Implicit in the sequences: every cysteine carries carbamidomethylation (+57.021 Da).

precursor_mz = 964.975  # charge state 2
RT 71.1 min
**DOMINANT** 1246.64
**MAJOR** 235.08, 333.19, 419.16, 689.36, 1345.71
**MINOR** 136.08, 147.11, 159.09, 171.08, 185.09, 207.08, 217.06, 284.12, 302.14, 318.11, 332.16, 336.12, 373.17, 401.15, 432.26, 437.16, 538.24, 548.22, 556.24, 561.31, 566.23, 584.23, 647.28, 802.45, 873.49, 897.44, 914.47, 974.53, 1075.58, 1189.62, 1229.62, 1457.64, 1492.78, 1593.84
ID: M[+15.9949]STTFVGNTTAIQEVWK [0.99]
Theoretical neutral mass: 1927.9350 Da | Intensity explained: 81% | Bonds covered: 15 of 16 | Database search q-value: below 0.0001 | Protein: Tubulin beta chain (TUB, D7FNQ3) | Location: 390-406 | Taxon: Ectocarpus siliculosus | Measured neutral mass: 1927.935 Da
Explained peaks: 147.11 y1 | 159.09 Imm-W | 171.08 b2-CH4SO | 207.08 a2 | 217.06 b2-H2O | 235.08 b2 | 318.11 b3-H2O | 333.19 y2 | 336.12 b3 | 373.17 b4-CH4SO | 419.16 b4-H2O | 432.26 y3 | 556.24 a5 | 561.31 y4 | 566.23 b5-H2O | 584.23 b5 | 689.36 y5 | 802.45 y6 | 873.49 y7 | 974.53 y8 | 1075.58 y9 | 1189.62 y10 | 1229.62 y11-NH3 | 1246.64 y11 | 1345.71 y12 | 1492.78 y13 | 1593.84 y14

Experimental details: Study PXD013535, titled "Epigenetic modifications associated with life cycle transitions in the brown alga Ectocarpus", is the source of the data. The sample was taken from Ectocarpus siliculosus. Experimental condition: strain: Ec32; material: histones from isolated nuclei; extract: acid-extracted histones, SDS-PAGE gel band, protease digest. The peptides come from proteins digested with trypsin. These are HCD spectra acquired on Q Exactive HF-X.